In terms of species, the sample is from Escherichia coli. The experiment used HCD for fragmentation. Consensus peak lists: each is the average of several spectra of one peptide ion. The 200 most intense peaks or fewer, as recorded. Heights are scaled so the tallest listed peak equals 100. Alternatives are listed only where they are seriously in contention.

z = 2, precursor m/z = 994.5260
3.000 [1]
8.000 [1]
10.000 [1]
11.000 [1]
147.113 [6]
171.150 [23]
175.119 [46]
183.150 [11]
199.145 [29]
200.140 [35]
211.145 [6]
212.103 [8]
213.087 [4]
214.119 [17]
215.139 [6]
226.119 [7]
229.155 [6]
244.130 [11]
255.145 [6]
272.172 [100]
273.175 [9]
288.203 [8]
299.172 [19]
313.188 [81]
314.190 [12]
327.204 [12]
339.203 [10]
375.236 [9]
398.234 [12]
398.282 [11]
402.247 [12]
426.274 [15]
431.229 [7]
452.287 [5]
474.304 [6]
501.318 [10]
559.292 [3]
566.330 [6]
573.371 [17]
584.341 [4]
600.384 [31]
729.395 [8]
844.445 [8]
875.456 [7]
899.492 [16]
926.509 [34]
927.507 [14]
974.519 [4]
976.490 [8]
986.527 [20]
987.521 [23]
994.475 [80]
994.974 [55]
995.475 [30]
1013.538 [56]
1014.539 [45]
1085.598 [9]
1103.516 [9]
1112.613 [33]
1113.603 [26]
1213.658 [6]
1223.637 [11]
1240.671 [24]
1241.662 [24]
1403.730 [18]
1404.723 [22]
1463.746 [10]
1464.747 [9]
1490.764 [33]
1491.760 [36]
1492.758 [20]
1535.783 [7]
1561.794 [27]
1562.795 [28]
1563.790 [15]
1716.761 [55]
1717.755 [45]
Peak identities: 171.150 -> a2 | 175.119 -> y1 | 199.145 -> b2 | 288.203 -> y2 | 299.172 -> int(NIA) | 313.188 -> b3 | 314.190 -> b3 isotope | 327.204 -> int(VNI) | 375.236 -> y3 | 398.234 -> int(VNIA) | 398.282 -> a4 | 426.274 -> b4 | 474.304 -> y4 | 566.330 -> b6-H2O | 573.371 -> y5 | 584.341 -> b6 | 729.395 -> b7-H2O | 875.456 -> b8 | 899.492 -> y8 | 974.519 -> b9 | 1113.603 -> y10 | 1223.637 -> y11-H2O | 1241.662 -> y11 | 1404.723 -> y12 | 1491.760 -> y13 | 1492.758 -> y13 isotope
Interpretation: VVNIASYQVS(fo)PNDVVSIR
Conf.: very strong
Mods: formylation on S10 | Chemical formula: C87H142N24O29 | Theoretical neutral mass: 1987.0375 Da | Order taken from the database: P11-D13